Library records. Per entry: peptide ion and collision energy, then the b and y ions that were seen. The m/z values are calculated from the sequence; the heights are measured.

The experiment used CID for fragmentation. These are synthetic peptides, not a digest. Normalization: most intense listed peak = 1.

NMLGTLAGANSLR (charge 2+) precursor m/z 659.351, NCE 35
<peaks>
246.091; 0.09 <b2>
288.203; 0.04 <y2>
309.172; 0.01 <y6++>
359.175; 0.36 <b3>
375.235; 0.16 <y3>
401.233; 0.01 <y8++>
416.196; 0.06 <b4>
480.267; 0.02 <y10++>
489.278; 0.33 <y4>
517.244; 0.09 <b5>
536.809; 0.26 <y11++>
560.315; 0.25 <y5>
602.329; 0.06 <y12++>
617.337; 1.00 <y6>
630.328; 0.31 <b6>
688.374; 0.76 <y7>
701.365; 0.25 <b7>
758.387; 0.07 <b8>
801.458; 0.22 <y8>
829.424; 0.15 <b9>
902.505; 0.10 <y9>
943.467; 0.08 <b10>
959.527; 0.51 <y10>
1030.499; 0.05 <b11>
1072.611; 0.20 <y11>
1143.583; 0.10 <b12>
1203.651; 0.01 <y12>
</peaks>

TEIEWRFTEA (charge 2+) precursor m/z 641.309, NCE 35
<peaks>
219.098; 0.05 <y2>
231.098; 0.24 <b2>
320.145; 0.04 <y3>
344.182; 0.18 <b3>
405.201; 0.01 <y6++>
408.206; 0.02 <b6++>
467.214; 0.11 <y4>
473.224; 0.14 <b4>
481.740; 0.06 <b7++>
526.264; 0.16 <y8++>
532.264; 0.08 <b8++>
590.785; 0.01 <y9++>
596.785; 1.00 <b9++>
623.315; 0.47 <y5>
659.304; 0.05 <b5>
809.394; 0.33 <y6>
815.405; 0.19 <b6>
938.437; 0.31 <y7>
962.473; 0.16 <b7>
1051.521; 0.41 <y8>
1063.521; 0.33 <b8>
1180.563; 0.01 <y9>
1192.563; 0.01 <b9>
</peaks>

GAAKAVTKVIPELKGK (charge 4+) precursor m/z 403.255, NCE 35
<peaks>
129.066; 0.24 <b2>
147.113; 0.01 <y1>
166.618; 0.01 <y3++>
192.123; 0.01 <y5+++>
200.103; 0.05 <b3>
200.121; 0.05 <b5++>
204.134; 0.14 <y2>
223.160; 1.00 <y4++>
224.474; 0.04 <y6+++>
243.154; 0.01 <b8+++>
249.655; 0.01 <b6++>
276.176; 0.01 <b9+++>
287.682; 0.01 <y5++>
295.192; 0.02 <y8+++>
300.179; 0.01 <b7++>
328.198; 0.02 <b4>
332.229; 0.21 <y3>
336.208; 0.29 <y6++>
337.890; 0.05 <y9+++>
346.222; 0.02 <b11+++>
364.227; 0.03 <b8++>
371.573; 0.25 <y10+++>
389.236; 0.19 <b12+++>
392.750; 0.11 <y7++>
399.235; 0.01 <b5>
413.761; 0.04 <b9++>
428.275; 0.09 <y12+++>
442.284; 0.09 <y8++>
445.313; 0.16 <y4>
470.303; 0.30 <b10++>
470.973; 0.14 <y13+++>
488.636; 0.16 <b15+++>
494.652; 0.84 <y14+++>
498.303; 0.14 <b6>
506.332; 0.07 <y9++>
518.331; 0.04 <y15+++>
518.829; 0.11 <b11++>
574.356; 0.11 <y5>
583.351; 0.79 <b12++>
599.351; 0.13 <b7>
606.390; 0.03 <y11++>
639.893; 0.03 <b13++>
641.908; 0.21 <y12++>
671.409; 0.28 <y6>
705.956; 0.01 <y13++>
727.446; 0.03 <b8>
741.474; 0.01 <y14++>
784.493; 0.02 <y7>
826.515; 0.02 <b9>
883.561; 0.02 <y8>
939.599; 0.04 <b10>
</peaks>

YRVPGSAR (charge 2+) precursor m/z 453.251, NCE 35
<peaks>
175.119; 0.21 <y1>
244.135; 0.04 <y5++>
246.156; 0.02 <y2>
287.161; 0.01 <b5++>
293.669; 0.02 <y6++>
320.172; 0.35 <b2>
330.677; 0.02 <b6++>
333.188; 0.01 <y3>
366.195; 0.02 <b7++>
371.720; 0.08 <y7++>
390.210; 0.06 <y4>
419.240; 0.14 <b3>
487.262; 1.00 <y5>
516.293; 0.01 <b4>
573.314; 0.06 <b5>
586.331; 0.76 <y6>
660.346; 0.11 <b6>
731.383; 0.32 <b7>
742.432; 0.01 <y7>
</peaks>

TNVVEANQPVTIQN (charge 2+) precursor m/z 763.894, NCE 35
<peaks>
216.098; 0.01 <b2>
261.119; 0.10 <y2>
315.166; 0.09 <b3>
374.203; 0.05 <y3>
414.235; 0.12 <b4>
475.251; 0.25 <y4>
543.277; 0.19 <b5>
574.320; 0.04 <y5>
614.314; 0.18 <b6>
671.372; 1.00 <y6>
728.357; 0.25 <b7>
799.431; 0.21 <y7>
856.416; 0.60 <b8>
913.474; 0.25 <y8>
953.469; 0.04 <b9>
984.511; 0.32 <y9>
1052.537; 0.41 <b10>
1113.553; 0.28 <y10>
1153.585; 0.15 <b11>
1212.622; 0.04 <y11>
1266.669; 0.29 <b12>
1394.727; 0.04 <b13>
</peaks>

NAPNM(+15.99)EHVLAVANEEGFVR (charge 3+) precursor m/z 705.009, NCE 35
<peaks>
211.132; 0.01 <y3++>
274.187; 0.11 <y2>
283.140; 0.01 <b3>
304.164; 0.01 <y5++>
368.685; 0.02 <y6++>
405.664; 0.04 <b7++>
421.256; 0.10 <y3>
425.706; 0.07 <y7++>
455.198; 0.19 <b8++>
461.225; 0.08 <y8++>
478.277; 0.43 <y4>
510.759; 0.09 <y9++>
511.740; 0.28 <b9++>
544.218; 0.03 <b5>
546.278; 0.07 <y10++>
547.258; 0.63 <b10++>
596.793; 0.60 <b11++>
602.820; 0.10 <y11++>
607.320; 0.52 <y5>
632.311; 0.97 <b12++>
652.354; 0.06 <y12++>
673.261; 0.13 <b6>
689.333; 0.43 <b13++>
720.883; 0.03 <y13++>
736.362; 0.28 <y6>
785.405; 0.03 <y14++>
810.320; 0.13 <b7>
818.375; 0.34 <b15++>
846.886; 0.07 <b16++>
850.405; 0.98 <y7>
858.922; 0.03 <y15++>
909.388; 0.11 <b8>
915.944; 0.03 <y16++>
920.420; 0.24 <b17++>
921.442; 1.00 <y8>
999.989; 0.02 <y18++>
1020.511; 0.29 <y9>
1022.472; 0.07 <b9>
1091.548; 0.20 <y10>
1093.510; 0.15 <b10>
1192.578; 0.11 <b11>
1204.632; 0.08 <y11>
1263.615; 0.06 <b12>
1303.700; 0.01 <y12>
</peaks>

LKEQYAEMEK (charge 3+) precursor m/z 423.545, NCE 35
<peaks>
147.113; 0.06 <y1>
186.118; 0.01 <b3++>
204.102; 0.01 <y3++>
242.186; 0.22 <b2>
250.147; 0.07 <b4++>
268.623; 0.03 <y4++>
276.155; 0.09 <y2>
304.141; 0.12 <y5++>
331.679; 0.24 <b5++>
367.198; 0.25 <b6++>
371.229; 0.09 <b3>
385.673; 0.17 <y6++>
407.196; 0.42 <y3>
431.719; 0.01 <b7++>
449.702; 0.02 <y7++>
497.239; 0.03 <b8++>
499.287; 0.11 <b4>
514.224; 0.09 <y8++>
536.238; 1.00 <y4>
561.760; 0.04 <b9++>
578.271; 0.58 <y9++>
607.276; 0.57 <y5>
662.351; 0.10 <b5>
733.388; 0.08 <b6>
770.339; 0.08 <y6>
862.430; 0.02 <b7>
898.398; 0.01 <y7>
993.471; 0.01 <b8>
1027.440; 0.01 <y8>
</peaks>

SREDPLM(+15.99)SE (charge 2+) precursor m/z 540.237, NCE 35
<peaks>
235.092; 0.49 <y2>
244.140; 0.02 <b2>
293.135; 0.01 <b5++>
349.677; 0.01 <b6++>
373.183; 0.02 <b3>
382.128; 0.19 <y3>
423.195; 0.23 <b7++>
466.711; 0.29 <b8++>
488.210; 0.29 <b4>
495.212; 0.01 <y4>
585.263; 0.02 <b5>
592.265; 0.21 <y5>
698.347; 0.33 <b6>
707.292; 0.02 <y6>
836.334; 0.02 <y7>
845.382; 1.00 <b7>
932.414; 0.13 <b8>
992.435; 0.01 <y8>
</peaks>

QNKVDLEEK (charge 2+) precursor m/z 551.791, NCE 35
<peaks>
235.640; 0.04 <b4++>
243.109; 0.24 <b2>
276.155; 0.58 <y2>
293.153; 0.04 <b5++>
317.158; 0.02 <y5++>
349.695; 0.03 <b6++>
371.204; 0.06 <b3>
405.198; 0.32 <y3>
414.217; 0.12 <b7++>
430.740; 0.23 <y7++>
470.272; 0.36 <b4>
478.738; 0.28 <b8++>
518.282; 1.00 <y4>
585.299; 0.26 <b5>
633.309; 0.19 <y5>
698.383; 0.18 <b6>
732.377; 0.33 <y6>
827.426; 0.74 <b7>
860.472; 0.29 <y7>
956.468; 0.42 <b8>
974.515; 0.16 <y8>
</peaks>